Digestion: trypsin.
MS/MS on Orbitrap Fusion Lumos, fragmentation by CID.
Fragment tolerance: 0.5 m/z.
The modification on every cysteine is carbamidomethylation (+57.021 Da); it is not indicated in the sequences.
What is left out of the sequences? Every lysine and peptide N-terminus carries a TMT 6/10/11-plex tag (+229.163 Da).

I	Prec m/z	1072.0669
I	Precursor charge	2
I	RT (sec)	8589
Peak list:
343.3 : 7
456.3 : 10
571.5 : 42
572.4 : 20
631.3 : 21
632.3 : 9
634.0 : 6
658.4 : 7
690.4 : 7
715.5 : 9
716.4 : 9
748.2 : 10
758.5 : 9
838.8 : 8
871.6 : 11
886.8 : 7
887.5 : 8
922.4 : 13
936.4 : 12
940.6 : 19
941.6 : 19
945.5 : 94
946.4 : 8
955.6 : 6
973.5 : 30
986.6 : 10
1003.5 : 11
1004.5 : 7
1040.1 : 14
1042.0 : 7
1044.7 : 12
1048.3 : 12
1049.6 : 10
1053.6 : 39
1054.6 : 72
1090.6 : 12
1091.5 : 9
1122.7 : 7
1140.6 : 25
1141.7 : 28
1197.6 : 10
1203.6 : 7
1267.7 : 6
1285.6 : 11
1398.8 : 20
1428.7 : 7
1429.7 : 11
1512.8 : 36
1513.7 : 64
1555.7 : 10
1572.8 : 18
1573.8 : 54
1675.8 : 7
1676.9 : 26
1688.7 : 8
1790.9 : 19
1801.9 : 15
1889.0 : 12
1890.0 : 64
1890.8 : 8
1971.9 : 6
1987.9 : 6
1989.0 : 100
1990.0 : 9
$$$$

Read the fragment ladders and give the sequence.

The precursor appears at m/z 1072.0669 with charge 2+; its neutral mass is 2142.119 Da.

y ladder, read from the C-terminal end, beginning with water plus a proton (19.018):
y 631.3: +612.3 = unidentified residues
y 1003.5: +372.2 = a gap consistent with W + W
y 1090.6: +87.1 = S
y 1203.6: +113.0 = L/I
y 1428.7: +225.1 = a mass that would fit P + Q
y 1572.8: +144.1 = a mass that would fit G + S
Last y ion to MH+: 570.3 = unidentified residues

We read the b series from the N-terminus, starting from a proton (1.007):
b1 343.3: +342.3 = L/I with the terminal +229.16
b2 456.3: +113.0 = L/I
b3 571.5: +115.2 = D
b4 658.4: +86.9 = S
b5 715.5: +57.1 = G
b7 940.6: +225.1 = a mass that would fit P + Q
b8 1053.6: +113.0 = L/I
b9 1140.6: +87.0 = S
b10 1197.6: +57.0 = G
b 1512.8: +315.2 = a mass that would fit E + W
b 1675.8: +163.0 = Y
b 1889.0: +213.2 = a mass that would fit G + R, or N + V
b 1987.9: +98.9 = V
MH+ - H2O - last b ion: 137.2 = H

The steps fix LLDSG<gap 225.1>LSG<gap 315.2>Y<gap 213.2>VH, where a mass stands for residues that they leave open. Mass does not tell L from I, so L stands for either.

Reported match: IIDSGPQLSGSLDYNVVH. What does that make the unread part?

PQ weighs 225.111, for the gap of 225.1.
SLD weighs 315.143, for the gap of 315.2.
NV weighs 213.111, for the gap of 213.2.
The peptide's calculated mass is 2142.116 Da.

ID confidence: very high, 99%
Assignments: 571.5: b3, 1053.6: b8, 1512.8: b13, 1140.6: b9, 631.3: y5, 572.4: b3 13C, 940.6: b7, 1572.8: y15, 922.4: b7-H2O, 1889.0: b16, 1090.6: y10, 1003.5: y9, 1555.7: y15-NH3, 1197.6: b10, 456.3: b2, 632.3: y5 13C, 715.5: b5, 1091.5: y10 13C, 1203.6: y11, 1428.7: y13, 343.3: b1, 658.4: b4, 1675.8: b14, 1122.7: b9-H2O, 1004.5: y9 13C, 1987.9: b17, 1267.7: b11-NH3